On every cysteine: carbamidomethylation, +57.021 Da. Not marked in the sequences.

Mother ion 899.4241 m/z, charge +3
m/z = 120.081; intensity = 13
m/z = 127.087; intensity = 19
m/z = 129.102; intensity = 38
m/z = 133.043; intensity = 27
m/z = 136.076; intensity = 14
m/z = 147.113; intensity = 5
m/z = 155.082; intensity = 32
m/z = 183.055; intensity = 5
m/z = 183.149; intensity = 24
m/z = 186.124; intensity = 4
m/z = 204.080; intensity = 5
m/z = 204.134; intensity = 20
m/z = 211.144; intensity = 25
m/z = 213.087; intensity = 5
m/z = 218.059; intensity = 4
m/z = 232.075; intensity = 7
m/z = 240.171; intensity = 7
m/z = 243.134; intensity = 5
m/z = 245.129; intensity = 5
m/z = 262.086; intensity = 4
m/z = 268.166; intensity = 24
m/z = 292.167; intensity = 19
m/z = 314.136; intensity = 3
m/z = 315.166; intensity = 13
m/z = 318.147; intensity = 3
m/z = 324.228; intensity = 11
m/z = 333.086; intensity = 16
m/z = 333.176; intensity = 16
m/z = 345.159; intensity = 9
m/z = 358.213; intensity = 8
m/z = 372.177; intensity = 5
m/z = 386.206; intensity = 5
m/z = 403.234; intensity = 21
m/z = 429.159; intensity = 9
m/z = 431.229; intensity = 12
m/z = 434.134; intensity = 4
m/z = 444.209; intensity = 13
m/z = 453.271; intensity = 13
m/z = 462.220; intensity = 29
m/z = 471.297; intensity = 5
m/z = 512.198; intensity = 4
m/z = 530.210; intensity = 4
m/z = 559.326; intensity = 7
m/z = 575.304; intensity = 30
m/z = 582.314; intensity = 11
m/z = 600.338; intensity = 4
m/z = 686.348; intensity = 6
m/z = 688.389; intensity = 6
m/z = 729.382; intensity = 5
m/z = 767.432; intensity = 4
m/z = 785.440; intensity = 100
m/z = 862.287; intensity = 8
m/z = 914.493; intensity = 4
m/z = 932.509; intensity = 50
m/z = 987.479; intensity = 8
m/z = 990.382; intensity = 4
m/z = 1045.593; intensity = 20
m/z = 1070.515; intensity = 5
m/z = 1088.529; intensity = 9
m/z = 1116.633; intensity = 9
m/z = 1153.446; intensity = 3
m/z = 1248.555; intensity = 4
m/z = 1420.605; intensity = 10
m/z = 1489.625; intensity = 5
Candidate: GPLYKPDTDTCGDCALFPIIEEGK
Estimated confidence: very strong
Modified residues: only the fixed ones
Chemical formula: C118H182N28O40S2
Calculated mass: 2695.2510 Da
Bonds covered: 19 of 23
Observed mass: 2695.250 Da
Order taken from the database: G1-P2, P6-D7, T8-D9, G12-D13
Labelled peaks:
m/z 785.440: y7
m/z 932.509: y8
m/z 129.102: y1-H2O
m/z 155.082: b2
m/z 575.304: y5
m/z 462.220: y4
m/z 133.043: imm C(cam)
m/z 211.144: int(PL)
m/z 183.149: int(PL-CO)
m/z 268.166: b3
m/z 403.234: a4
m/z 1045.593: y9
m/z 204.134: y2
m/z 292.167: int(YK)
m/z 127.087: a2
m/z 333.086: int(CGD)
m/z 333.176: y3
m/z 136.076: imm Y
m/z 315.166: y3-H2O
m/z 444.209: y4-H2O
m/z 453.271: int(PIIE)
m/z 120.081: imm F
m/z 431.229: b4
m/z 324.228: int(PII)
m/z 582.314: int(PIIEE)
m/z 1420.605: b13
m/z 1088.529: b10
m/z 1116.633: y10
m/z 345.159: int(CAL)
m/z 429.159: int(PDTD)
m/z 358.213: int(LFP)
m/z 987.479: b9
m/z 559.326: b5
m/z 232.075: int(CA)
m/z 240.171: a3
m/z 688.389: y6
m/z 471.297: int(LFPI)
m/z 1070.515: b10-H2O
m/z 386.206: b7(2+)
m/z 147.113: y1
m/z 243.134: int(IE)
m/z 204.080: int(CA-CO)
m/z 245.129: int(FP)
m/z 372.177: int(IEE)
m/z 213.087: int(PD)
m/z 1248.555: b11
m/z 186.124: y2-H2O
m/z 914.493: y8-H2O
m/z 218.059: int(CG)
m/z 767.432: y7-H2O
m/z 262.086: int(TC)
m/z 434.134: int(DTCG)
m/z 530.210: int(PDTDT)
m/z 314.136: int(PDT)

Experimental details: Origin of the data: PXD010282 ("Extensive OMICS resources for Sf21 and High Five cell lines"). The study covers Spodoptera frugiperda and Trichoplusia ni. Experimental condition: strain: Sf21; material: cells; extract: tryptic peptides, high pH reversed-phase prefractionated; method: MaxQuant Andromeda peak list, HCD FTMS. The protease used was trypsin. Multiply charged fragments may be listed at their singly charged m/z, since the data were charge-deconvoluted.